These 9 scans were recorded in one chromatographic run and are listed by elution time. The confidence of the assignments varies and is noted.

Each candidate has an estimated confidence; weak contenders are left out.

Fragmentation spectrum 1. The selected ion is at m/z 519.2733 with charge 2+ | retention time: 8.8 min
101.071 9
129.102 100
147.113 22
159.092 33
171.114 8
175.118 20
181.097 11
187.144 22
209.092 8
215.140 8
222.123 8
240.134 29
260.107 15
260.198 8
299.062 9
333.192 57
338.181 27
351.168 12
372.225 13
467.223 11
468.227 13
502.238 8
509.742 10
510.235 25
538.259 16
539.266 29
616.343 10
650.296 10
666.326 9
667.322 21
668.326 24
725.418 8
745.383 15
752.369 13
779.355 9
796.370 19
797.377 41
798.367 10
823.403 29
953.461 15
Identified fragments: y1 +R = 175.118 | y6 = 752.369 | y7 +A = 823.403 | b2 +TL = 215.140 | a2 = 187.144
Candidates: {"TLAYDNKGR": "90%"}
Error: +1.8 ppm
Intensity explained: 12%
Protein match: YD repeat protein (Amuc_0036, B2UL94)

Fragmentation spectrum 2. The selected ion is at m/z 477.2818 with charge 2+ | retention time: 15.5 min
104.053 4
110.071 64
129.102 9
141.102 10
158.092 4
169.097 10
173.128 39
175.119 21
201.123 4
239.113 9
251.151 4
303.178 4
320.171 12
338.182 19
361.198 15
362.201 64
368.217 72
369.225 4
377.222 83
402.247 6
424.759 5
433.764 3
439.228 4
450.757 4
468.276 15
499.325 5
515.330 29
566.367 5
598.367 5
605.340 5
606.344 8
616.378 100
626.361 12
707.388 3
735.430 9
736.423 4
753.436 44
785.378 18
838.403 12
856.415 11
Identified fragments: y1 +R = 175.119 | y3 +NI = 402.247 | y4 +L = 515.330 | y5 +T = 616.378 | y6 +H = 753.436 | y6²⁺ = 377.222 | y7²⁺ +L = 433.764 | b2 +SL = 201.123 | b3 +H = 338.182 | b4 +T = 439.228 | y1-NH3 = 158.092 | y5-H2O = 598.367 | y6-H2O = 735.430 | y6-H2O²⁺ = 368.217 | y7-H2O²⁺ = 424.759 | b3-H2O = 320.171 | a2 = 173.128 | p-H2O²⁺ = 468.276 | internal HT = 239.113 | internal LH = 251.151 | immonium H = 110.071
Candidates: {"SLHTLNIR": "99%"}
Error: +3.8 ppm
Intensity explained: 73%
Protein match: 3-dehydroquinate synthase (Amuc_0671, B2UPX3)

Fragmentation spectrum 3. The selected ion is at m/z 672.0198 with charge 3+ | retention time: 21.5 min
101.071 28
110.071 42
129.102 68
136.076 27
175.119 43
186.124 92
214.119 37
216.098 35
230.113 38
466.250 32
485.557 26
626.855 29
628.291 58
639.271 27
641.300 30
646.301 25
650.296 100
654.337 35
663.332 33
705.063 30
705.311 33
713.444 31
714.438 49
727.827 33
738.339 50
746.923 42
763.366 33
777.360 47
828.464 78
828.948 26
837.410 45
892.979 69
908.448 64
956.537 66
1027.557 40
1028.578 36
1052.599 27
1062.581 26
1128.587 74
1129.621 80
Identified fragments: y1 +R = 175.119 | y14²⁺ = 746.923 | y15²⁺ +Y = 828.464 | y16²⁺ +E = 892.979 | b2 +TQ = 230.113 | b12-NH3²⁺ = 628.291 | immonium Q = 101.071 | immonium H = 110.071 | immonium Y = 136.076
Candidates: {"TQEYGHSVSILGSRPLNR": "60%"}

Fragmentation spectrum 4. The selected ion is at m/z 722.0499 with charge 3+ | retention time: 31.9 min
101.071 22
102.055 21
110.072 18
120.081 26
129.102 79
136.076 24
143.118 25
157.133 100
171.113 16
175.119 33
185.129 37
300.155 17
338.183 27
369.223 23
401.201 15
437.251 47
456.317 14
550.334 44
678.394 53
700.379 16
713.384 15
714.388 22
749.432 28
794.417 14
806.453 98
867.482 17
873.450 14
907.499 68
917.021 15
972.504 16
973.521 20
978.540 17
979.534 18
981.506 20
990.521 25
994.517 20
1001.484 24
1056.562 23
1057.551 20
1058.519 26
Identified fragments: y1 +R = 175.119 | y2 +Y = 338.183 | y3 +V = 437.251 | y4 +I = 550.334 | y5 +Q = 678.394 | y6 +A = 749.432 | y7 +G = 806.453 | y8 +T = 907.499 | y9 +A = 978.540 | b2 +AI = 185.129 | b3 +D = 300.155 | b4 +T = 401.201 | b10 = 1056.562 | y16-NH3²⁺ = 873.450 | b8-NH3 = 867.482 | a2 = 157.133 | internal TLKL = 456.317 | immonium Q = 101.071 | immonium E = 102.055 | immonium Y = 136.076
Candidates: {"AIDTLKLEGDEATGAQIVYR at M+1": "90%"}
Intensity explained: 61%

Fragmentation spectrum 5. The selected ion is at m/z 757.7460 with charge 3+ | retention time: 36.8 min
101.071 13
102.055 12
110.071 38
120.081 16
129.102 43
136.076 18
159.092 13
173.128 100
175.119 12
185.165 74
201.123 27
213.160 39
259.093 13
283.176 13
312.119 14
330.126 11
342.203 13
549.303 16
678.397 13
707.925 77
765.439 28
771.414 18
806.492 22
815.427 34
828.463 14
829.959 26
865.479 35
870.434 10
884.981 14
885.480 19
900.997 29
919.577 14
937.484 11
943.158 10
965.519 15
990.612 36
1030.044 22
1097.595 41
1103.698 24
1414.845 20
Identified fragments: y1 +R = 175.119 | y5 = 678.397 | y6 +K = 806.492 | y7 +I = 919.577 | y8 +A = 990.612 | y9 +I = 1103.698 | y12 +PDV = 1414.845 | y12²⁺ = 707.925 | y13²⁺ +D = 765.439 | y14²⁺ +E = 829.959 | y15²⁺ +A = 865.479 | y16²⁺ +A = 900.997 | y17²⁺ +E = 965.519 | y18²⁺ +E = 1030.044 | b2 +LV = 213.160 | b3 +E = 342.203 | a2 = 185.165 | internal EE = 259.093 | immonium Q = 101.071 | immonium E = 102.055 | immonium Y = 136.076
Candidates: {"LVEEAAEDPDVIAIKQVLYR": "99%"}
Error: +0.2 ppm
Intensity explained: 55%
Protein match: Polyphosphate kinase (ppk, B2UQN5)

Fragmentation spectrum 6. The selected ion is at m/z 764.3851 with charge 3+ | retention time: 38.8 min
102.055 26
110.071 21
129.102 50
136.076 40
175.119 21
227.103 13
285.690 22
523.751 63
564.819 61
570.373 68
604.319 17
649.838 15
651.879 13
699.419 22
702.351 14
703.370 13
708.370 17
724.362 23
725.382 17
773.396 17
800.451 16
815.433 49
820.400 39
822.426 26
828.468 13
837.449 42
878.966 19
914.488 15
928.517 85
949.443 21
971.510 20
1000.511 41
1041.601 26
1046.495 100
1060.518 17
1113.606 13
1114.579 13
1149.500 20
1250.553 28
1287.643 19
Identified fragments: y1 +R = 175.119 | y5 = 604.319 | y7 +SE = 820.400 | y8 +E = 949.443 | y9 +P = 1046.495 | y9²⁺ = 523.751 | y10 +C = 1149.500 | y11 +T = 1250.553 | b6 = 702.351 | b7 +L = 815.433 | b8 +L = 928.517 | b9 +I = 1041.601 | internal PE = 227.103 | immonium E = 102.055
Candidates: {"KALMEELLITCPESEQAMVR": "99%"}
Error: -1.6 ppm
Intensity explained: 44%
Protein match: 2-succinyl-5-enolpyruvyl-6-hydroxy-3-cyclohexene-1-carboxylate synthase (menD, B2UPN5)

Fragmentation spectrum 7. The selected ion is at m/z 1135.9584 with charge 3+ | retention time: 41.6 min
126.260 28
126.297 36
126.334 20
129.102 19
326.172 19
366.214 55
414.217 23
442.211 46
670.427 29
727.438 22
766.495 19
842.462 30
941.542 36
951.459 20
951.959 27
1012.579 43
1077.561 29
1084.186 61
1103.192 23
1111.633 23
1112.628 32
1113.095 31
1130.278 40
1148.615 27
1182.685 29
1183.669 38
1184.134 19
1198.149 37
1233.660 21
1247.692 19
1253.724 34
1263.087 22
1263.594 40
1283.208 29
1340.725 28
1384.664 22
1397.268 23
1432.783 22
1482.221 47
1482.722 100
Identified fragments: y6 = 670.427 | y9 +GVD = 941.542 | y10 +A = 1012.579 | y12 +AV = 1182.685 | y13 +A = 1253.724 | b7 = 727.438 | b8 +D = 842.462 | p-NH3³⁺ = 1130.278
Candidates: {"KAITEALDAKLEEVQAQADKAAVAGVDLTLPAR": "90%"}
Error: +0.5 ppm
Intensity explained: 21%
Protein match: Phenylalanine--tRNA ligase alpha subunit (pheS, B2UP39)

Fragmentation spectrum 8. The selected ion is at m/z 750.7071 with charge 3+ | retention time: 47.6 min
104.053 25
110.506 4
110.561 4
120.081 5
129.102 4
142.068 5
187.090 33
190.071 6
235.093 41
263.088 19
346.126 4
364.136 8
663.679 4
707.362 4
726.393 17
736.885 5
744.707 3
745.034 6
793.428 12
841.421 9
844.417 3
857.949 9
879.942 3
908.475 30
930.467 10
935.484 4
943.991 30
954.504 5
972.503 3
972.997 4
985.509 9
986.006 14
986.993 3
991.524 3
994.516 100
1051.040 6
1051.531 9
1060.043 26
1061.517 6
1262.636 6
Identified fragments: y5 = 726.393 | y6 +D = 841.421 | y7 +L = 954.504 | y11²⁺ = 736.885 | y12²⁺ +I = 793.428 | y13²⁺ +E = 857.949 | y14²⁺ +T = 908.475 | y15²⁺ +A = 943.991 | y16²⁺ +T = 994.516 | y17²⁺ +M = 1060.043 | b2 +MM = 263.088 | b3 +T = 364.136 | y1-H2O = 129.102 | y15-NH3²⁺ = 935.484 | y16-H2O²⁺ = 985.509 | y16-NH3²⁺ = 986.006 | y17-H2O²⁺ = 1051.040 | y17-NH3²⁺ = 1051.531 | b3-H2O = 346.126 | a2 = 235.093 | p-H2O³⁺ = 744.707 | p-NH3³⁺ = 745.034 | immonium M = 104.053 | immonium F = 120.081
Candidates: {"MMTATEIRQSFLDFFREK": "99%"}
Error: +1.0 ppm
Intensity explained: 80%
Protein match: Alanine--tRNA ligase (alaS, B2UKT4)

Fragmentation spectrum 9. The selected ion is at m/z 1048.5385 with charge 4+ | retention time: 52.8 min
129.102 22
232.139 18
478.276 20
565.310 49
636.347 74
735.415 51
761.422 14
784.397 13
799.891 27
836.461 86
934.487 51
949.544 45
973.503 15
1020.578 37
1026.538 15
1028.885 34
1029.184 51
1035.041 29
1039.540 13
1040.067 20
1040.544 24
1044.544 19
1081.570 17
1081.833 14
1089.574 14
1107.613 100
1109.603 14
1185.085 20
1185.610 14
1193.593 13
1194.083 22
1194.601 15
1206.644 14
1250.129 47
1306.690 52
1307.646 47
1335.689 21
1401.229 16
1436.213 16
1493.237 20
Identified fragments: y2 +GR = 232.139 | y4 +FV = 478.276 | y5 +S = 565.310 | y6 +A = 636.347 | y7 +V = 735.415 | y8 +T = 836.461 | y9 +L = 949.544 | y10 +A = 1020.578 | y11 +S = 1107.613 | b22²⁺ = 1193.593 | b23²⁺ +L = 1250.129 | b24²⁺ +L = 1306.690 | b27²⁺ +GSD = 1436.213 | b28²⁺ +N = 1493.237 | b22-NH3²⁺ = 1185.085
Candidates: {"AGNPMDLQPGDRLTLRDALYSTLLGSDNVSALTVASFVGR": "90%"}
Error: -4.3 ppm
Intensity explained: 54%
Protein match: Peptidase S11 D-alanyl-D-alanine carboxypeptidase 1 (Amuc_1480, B2UL29)

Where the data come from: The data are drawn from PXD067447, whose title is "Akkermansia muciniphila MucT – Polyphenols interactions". Source species: Akkermansia muciniphila ATCC BAA-835. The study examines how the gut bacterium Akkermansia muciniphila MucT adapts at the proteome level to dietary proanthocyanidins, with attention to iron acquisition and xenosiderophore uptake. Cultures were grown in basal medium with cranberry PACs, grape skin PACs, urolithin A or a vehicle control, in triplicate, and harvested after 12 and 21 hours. Protease used: trypsin. For these measurements the instrument was Orbitrap Exploris 480 and fragmentation was done by HCD.